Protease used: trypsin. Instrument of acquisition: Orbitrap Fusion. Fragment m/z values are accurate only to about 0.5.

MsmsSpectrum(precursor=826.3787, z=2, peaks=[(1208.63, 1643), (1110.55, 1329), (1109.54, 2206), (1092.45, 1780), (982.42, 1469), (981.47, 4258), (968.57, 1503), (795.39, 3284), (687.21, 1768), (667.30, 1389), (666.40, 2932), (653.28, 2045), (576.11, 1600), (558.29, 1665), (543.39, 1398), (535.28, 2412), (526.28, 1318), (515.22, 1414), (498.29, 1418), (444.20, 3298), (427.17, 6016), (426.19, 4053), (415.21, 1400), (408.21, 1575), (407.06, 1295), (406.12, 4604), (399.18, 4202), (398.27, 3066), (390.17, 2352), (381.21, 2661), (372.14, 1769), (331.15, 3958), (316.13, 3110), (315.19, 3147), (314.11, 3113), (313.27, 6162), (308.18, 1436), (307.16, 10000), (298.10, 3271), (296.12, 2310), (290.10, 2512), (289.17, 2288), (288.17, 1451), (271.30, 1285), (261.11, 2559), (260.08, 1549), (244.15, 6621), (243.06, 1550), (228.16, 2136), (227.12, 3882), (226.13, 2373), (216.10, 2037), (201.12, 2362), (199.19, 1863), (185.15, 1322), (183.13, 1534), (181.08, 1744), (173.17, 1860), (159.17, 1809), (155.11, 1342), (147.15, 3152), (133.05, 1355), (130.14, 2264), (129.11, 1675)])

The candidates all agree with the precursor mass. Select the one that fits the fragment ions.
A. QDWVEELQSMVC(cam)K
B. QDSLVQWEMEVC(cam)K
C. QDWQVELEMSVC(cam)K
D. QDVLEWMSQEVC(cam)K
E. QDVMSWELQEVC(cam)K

Result: B, QDSLVQWEMEVC(cam)K. Matched b and y fragment ions: 4 for A, 14 for B, 6 for C, 5 for D and 5 for E.

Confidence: 0.99
Ions assigned:
m/z 147.15: y1
m/z 307.16: y2
m/z 406.12: y3
m/z 535.28: y4
m/z 666.40: y5
m/z 795.39: y6
m/z 398.27: y6++
m/z 981.47: y7
m/z 1109.54: y8
m/z 1208.63: y9
m/z 244.15: b2
m/z 331.15: b3
m/z 444.20: b4
m/z 543.39: b5
m/z 129.11: y1-H2O
m/z 130.14: y1-NH3
m/z 289.17: y2-H2O
m/z 290.10: y2-NH3
m/z 1092.45: y8-NH3
m/z 226.13: b2-H2O
m/z 227.12: b2-NH3
m/z 426.19: b4-H2O
m/z 427.17: b4-NH3
m/z 526.28: b5-NH3
m/z 653.28: b6-H2O
m/z 968.57: b8-H2O
m/z 216.10: a2
m/z 515.22: a5
m/z 159.17: imm W
m/z 407.06: y3 M+1
m/z 667.30: y5 M+1
m/z 982.42: y7 M+1
m/z 1110.55: y8 M+1